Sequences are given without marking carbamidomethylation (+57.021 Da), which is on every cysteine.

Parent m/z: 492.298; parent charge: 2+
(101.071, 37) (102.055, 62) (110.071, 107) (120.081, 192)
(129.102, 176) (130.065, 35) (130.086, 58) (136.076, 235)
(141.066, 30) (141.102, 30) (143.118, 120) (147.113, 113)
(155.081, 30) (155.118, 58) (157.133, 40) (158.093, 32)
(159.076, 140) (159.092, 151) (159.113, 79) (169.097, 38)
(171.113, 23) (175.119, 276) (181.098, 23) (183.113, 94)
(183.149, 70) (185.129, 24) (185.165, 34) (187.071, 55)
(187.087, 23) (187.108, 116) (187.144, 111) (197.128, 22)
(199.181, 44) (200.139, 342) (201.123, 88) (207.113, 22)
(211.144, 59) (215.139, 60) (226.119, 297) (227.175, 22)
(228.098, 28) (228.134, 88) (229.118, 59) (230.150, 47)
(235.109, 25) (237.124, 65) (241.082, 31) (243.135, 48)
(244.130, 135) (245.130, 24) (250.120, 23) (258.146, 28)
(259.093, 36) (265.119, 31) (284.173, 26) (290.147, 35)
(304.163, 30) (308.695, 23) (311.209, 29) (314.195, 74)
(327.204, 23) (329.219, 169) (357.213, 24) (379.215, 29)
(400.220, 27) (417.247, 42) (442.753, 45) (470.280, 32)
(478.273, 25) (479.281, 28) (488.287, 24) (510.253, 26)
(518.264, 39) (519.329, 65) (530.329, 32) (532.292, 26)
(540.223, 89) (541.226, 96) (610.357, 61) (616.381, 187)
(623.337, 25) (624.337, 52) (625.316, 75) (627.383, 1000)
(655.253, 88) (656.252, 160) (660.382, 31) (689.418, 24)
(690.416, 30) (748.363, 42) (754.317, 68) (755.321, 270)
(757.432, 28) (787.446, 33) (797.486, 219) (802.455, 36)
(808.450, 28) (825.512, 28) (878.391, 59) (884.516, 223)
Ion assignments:
m/z 102.055: immonium E
m/z 158.093: y_1-NH3
m/z 159.113: a_2
m/z 169.097: b_2-H2O
m/z 175.119: y_1
m/z 187.108: b_2
m/z 226.119: b_3-H2O
m/z 244.130: b_3
m/z 258.146: SGI internal
m/z 304.163: y_2
m/z 314.195: y_5++
m/z 329.219: a_4
m/z 357.213: b_4
m/z 400.220: y_3-NH3
m/z 417.247: y_3
m/z 530.329: y_4
m/z 610.357: y_5-NH3
m/z 627.383: y_5
m/z 797.486: y_7
m/z 884.516: y_8
Possible peptides:
- VSGIPLLER - almost certain
Theoretical neutral mass: 982.5811 Da | Matched intensity: 37% | Backbone bonds with an ion: 8 of 8 | Observed mass: 982.581 Da | Residues whose order the peaks leave open: none

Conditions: Protease: trypsin. Mass spectrometer: Orbitrap Fusion Lumos.